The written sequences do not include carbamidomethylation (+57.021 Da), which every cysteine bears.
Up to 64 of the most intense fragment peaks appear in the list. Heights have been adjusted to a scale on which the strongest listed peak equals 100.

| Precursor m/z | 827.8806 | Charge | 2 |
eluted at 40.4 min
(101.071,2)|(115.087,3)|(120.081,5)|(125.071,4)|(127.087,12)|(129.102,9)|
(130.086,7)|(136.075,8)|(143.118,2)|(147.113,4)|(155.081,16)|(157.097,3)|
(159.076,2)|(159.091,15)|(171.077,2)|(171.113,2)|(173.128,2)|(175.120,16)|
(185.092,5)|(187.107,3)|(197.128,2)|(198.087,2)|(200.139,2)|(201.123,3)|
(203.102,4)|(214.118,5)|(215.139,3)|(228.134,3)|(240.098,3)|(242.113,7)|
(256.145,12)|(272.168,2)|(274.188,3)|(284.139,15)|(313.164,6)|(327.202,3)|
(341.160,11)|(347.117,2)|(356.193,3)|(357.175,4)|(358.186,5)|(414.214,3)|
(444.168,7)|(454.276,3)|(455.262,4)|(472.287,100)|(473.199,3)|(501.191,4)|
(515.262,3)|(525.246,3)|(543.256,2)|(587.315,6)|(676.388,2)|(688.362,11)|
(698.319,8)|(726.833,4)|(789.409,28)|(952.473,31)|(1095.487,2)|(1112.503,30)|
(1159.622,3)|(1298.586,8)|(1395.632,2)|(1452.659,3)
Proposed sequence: TTGPWCYTTDPTVR (prob. 99%)
PTMs: only the fixed ones | Formula: C72H107N19O24S | Precursor mass error: +0.6 ppm | Share of listed intensity explained: 80% | Bonds covered: 11 of 13 | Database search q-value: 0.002 | Organism: Homo sapiens | Residues whose order the peaks leave open: P11-T12
Peak identities: 127.087: internal GP-CO, 136.075: Y immonium, 155.081: internal GP, 159.076: internal TG, 159.091: W immonium, 173.128: internal TV-CO, 175.120: y1, 185.092: b2-H2O, 201.123: internal TV, 203.102: b2, 242.113: b3-H2O, 256.145: internal PW-CO, 274.188: y2, 284.139: internal PW, 341.160: internal GPW, 347.117: internal WC, 357.175: b4, 444.168: internal PWC, 454.276: y4-H2O, 455.262: y4-NH3, 472.287: y4, 501.191: internal GPWC, 515.262: a5, 525.246: b5-H2O, 543.256: b5, 587.315: y5, 688.362: y6, 698.319: y11 2+, 726.833: y12 2+, 789.409: y7, 952.473: y8, 1095.487: y9-NH3, 1112.503: y9, 1298.586: y10, 1395.632: y11, 1452.659: y12

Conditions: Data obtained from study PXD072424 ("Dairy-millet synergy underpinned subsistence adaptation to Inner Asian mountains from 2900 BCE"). The sample was taken from Homo sapiens. Recorded for this sample: material: dental calculus; extract: EDTA demineralization, FASP tryptic digest. The protein sample was treated with trypsin for digestion. The peptides were measured on Q Exactive HF.